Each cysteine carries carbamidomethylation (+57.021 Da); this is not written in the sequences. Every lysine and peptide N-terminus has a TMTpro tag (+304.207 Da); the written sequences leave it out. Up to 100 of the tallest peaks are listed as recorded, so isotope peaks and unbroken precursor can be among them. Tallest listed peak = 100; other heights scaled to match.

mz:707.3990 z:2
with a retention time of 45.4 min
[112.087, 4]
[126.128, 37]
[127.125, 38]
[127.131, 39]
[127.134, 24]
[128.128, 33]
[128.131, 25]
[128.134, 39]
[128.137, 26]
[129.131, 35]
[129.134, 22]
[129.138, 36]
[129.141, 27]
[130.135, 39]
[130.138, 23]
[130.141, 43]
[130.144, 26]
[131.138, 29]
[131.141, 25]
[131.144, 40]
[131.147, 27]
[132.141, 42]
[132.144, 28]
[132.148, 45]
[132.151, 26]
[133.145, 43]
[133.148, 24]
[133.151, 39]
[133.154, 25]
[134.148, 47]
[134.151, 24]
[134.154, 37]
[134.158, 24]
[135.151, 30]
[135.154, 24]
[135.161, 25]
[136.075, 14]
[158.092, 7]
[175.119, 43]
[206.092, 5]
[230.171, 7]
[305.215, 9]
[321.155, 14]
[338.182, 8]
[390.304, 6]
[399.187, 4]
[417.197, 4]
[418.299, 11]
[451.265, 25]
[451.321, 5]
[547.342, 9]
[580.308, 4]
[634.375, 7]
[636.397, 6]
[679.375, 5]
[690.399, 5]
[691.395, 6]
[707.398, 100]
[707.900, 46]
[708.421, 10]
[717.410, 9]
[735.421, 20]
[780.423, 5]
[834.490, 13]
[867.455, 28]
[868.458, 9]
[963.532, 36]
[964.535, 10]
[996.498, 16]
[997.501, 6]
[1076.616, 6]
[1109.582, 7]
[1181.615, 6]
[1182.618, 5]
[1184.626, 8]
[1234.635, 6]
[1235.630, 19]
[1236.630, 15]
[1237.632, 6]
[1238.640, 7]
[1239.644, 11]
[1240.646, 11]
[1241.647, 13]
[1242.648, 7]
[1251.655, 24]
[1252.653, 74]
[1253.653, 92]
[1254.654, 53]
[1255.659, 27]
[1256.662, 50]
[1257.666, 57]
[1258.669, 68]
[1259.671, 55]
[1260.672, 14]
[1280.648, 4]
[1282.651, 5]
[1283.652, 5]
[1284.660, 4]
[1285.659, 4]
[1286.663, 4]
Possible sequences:
  LESTVEIYR (high)
Elemental formula: C57[13C]7H105N13[15N]2O20 | Monoisotopic mass: 1412.7836 Da | Precursor mass error: -0.1 ppm | Intensity explained: 69% | Backbone bonds with an ion: 8 of 8 | Protein: Protein Hook homolog 1 (HOOK1, Q9UJC3) | Residues: 319-327 | Observed mass: 1412.783 Da
Annotation: prec++ 707.398, tag reporter 134.148, prec++ M+1 707.900, tag reporter 132.148, y1 175.119, tag reporter 133.145, tag reporter 130.141, tag reporter 132.141, tag reporter 131.144, tag reporter 128.134, tag reporter 127.131, tag reporter 133.151, tag reporter 130.135, tag reporter 127.125, tag reporter 126.128, tag reporter 134.154, b6 963.532, tag reporter 129.138, tag reporter 129.131, tag reporter 128.128, tag reporter 135.151, tag reporter 131.138, y7 867.455, tag reporter 132.144, tag reporter 129.141, tag reporter 131.147, tag reporter 130.144, tag reporter 128.137, tag reporter 132.151, tag reporter 128.131, y3 451.265, tag reporter 133.154, tag reporter 135.161, tag reporter 131.141, tag reporter 134.151, tag reporter 127.134, tag reporter 133.148, tag reporter 134.158, tag reporter 135.154, tag reporter 130.138, tag reporter 129.134, b4 735.421, y8 996.498, y2-NH3 321.155, imm. Y 136.075, b5 834.490, b1 418.299, b6 M+1 964.535, b4-H2O 717.410, y7 M+1 868.458, b2 547.342, whole tag 305.215, y2 338.182, y1-NH3 158.092, b3 634.375, y8 M+1 997.501, a1 390.304, b7 1076.616, y6 780.423, y5 679.375, y4 580.308, imm. R-NH3 112.087, int(ESTV) 417.197

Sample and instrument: The sample was taken from Homo sapiens. The proteins were cleaved with trypsin. Spectra were acquired by HCD fragmentation.